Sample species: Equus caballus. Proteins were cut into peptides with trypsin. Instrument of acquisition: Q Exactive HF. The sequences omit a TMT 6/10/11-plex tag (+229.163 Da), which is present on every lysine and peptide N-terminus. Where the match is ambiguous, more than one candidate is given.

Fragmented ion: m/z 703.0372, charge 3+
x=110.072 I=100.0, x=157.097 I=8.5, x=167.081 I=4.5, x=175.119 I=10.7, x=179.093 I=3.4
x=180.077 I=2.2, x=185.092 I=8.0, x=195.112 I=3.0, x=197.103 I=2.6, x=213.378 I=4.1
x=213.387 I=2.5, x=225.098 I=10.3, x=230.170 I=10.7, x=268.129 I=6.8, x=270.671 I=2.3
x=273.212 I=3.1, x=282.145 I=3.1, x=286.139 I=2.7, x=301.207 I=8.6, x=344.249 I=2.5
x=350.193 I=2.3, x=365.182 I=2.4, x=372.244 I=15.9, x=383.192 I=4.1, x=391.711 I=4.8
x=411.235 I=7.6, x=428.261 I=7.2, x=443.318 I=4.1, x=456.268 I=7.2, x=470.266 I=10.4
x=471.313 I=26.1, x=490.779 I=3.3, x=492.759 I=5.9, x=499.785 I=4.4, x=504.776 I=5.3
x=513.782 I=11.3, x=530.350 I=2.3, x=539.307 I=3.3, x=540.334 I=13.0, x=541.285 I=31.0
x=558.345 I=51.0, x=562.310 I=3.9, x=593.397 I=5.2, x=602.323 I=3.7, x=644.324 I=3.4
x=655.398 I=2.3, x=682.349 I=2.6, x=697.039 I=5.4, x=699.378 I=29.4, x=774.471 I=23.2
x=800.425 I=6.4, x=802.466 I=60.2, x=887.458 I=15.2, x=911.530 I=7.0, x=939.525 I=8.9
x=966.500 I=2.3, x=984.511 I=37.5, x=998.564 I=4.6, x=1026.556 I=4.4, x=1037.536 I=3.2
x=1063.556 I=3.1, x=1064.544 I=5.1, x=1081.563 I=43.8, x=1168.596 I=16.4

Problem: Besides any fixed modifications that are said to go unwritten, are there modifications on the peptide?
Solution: None to report.

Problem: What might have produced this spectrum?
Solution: AAVSPFHSPPSTPSSPGVR
How sure: 0.99
Lower-ranked matches: none in contention

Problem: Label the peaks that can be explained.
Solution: {"175.119": "y1", "428.261": "y4", "602.323": "y6", "699.378": "y7", "350.193": "y7++", "800.425": "y8", "887.458": "y9", "984.511": "y10", "492.759": "y10++", "1081.563": "y11", "541.285": "y11++", "1168.596": "y12", "301.207": "b1", "372.244": "b2", "471.313": "b3", "558.345": "b4", "655.398": "b5", "802.466": "b6", "939.525": "b7", "470.266": "b7++", "1026.556": "b8", "513.782": "b8++", "562.310": "b9++", "411.235": "y4-NH3", "682.349": "y7-NH3", "391.711": "y8-H2O++", "966.500": "y10-H2O", "1063.556": "y11-H2O", "1064.544": "y11-NH3", "644.324": "y13-H2O++", "540.334": "b4-H2O", "504.776": "b8-H2O++", "273.212": "a1", "344.249": "a2", "443.318": "a3", "530.350": "a4", "774.471": "a6", "911.530": "a7", "998.564": "a8", "697.039": "p-H2O+++", "157.097": "internal-GV", "167.081": "internal-SP-H2O", "185.092": "internal-SP", "195.112": "internal-PP", "197.103": "internal-HS-CO", "225.098": "internal-HS", "268.129": "internal-PST-H2O", "282.145": "internal-SPP", "286.139": "internal-PST", "383.192": "internal-PPST", "110.072": "imm. H", "230.170": "cleaved tag"}

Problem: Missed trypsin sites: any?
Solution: None.

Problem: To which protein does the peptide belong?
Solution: RCSD domain containing 1 (RCSD1, A0A9L0S1M4), residues 164 to 182.

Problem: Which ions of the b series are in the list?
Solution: b1, b2, b3, b4, b5, b6, b7, b8 and b9.

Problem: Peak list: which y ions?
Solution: y1, y4, y6, y7, y8, y9, y10, y11 and y12.